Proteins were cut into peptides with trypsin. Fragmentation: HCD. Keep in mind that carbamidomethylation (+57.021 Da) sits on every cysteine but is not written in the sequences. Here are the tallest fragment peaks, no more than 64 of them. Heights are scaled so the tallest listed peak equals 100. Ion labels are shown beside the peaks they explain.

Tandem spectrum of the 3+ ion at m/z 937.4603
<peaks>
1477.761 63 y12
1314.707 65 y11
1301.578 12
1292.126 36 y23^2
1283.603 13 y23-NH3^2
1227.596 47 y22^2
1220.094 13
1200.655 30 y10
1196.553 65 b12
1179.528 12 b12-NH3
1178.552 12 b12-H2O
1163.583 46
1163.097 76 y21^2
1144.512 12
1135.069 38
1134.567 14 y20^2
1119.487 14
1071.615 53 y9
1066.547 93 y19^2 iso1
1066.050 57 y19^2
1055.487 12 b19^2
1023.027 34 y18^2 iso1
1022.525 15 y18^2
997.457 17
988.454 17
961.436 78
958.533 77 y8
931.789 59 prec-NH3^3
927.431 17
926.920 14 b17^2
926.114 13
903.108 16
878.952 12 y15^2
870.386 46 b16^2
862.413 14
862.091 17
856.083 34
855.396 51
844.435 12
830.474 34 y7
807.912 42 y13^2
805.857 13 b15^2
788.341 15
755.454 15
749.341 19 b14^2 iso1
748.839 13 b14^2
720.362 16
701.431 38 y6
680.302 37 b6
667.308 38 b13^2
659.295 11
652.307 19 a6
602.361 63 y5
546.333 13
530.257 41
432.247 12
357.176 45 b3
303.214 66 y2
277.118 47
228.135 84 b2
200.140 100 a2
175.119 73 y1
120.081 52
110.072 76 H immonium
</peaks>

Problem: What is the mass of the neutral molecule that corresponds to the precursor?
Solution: The value is 2809.359 Da, the product of (m/z − 1.00728) and 3.

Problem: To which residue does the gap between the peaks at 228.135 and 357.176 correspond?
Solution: For a gap of 129.041, the match is glutamate (E), with residue mass 129.043.

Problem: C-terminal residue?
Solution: R = arginine.

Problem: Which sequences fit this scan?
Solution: NLEEGHSSTVAAHYNELQEVGLEKR
Estimated confidence: 99%

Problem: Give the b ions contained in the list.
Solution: b2, b3, b6, b12, b13, b14, b15, b16, b17 and b19.

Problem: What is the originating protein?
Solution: mRNA cap guanine-N(7) methyltransferase (RNMT, O43148, Homo sapiens), residues 140 to 164.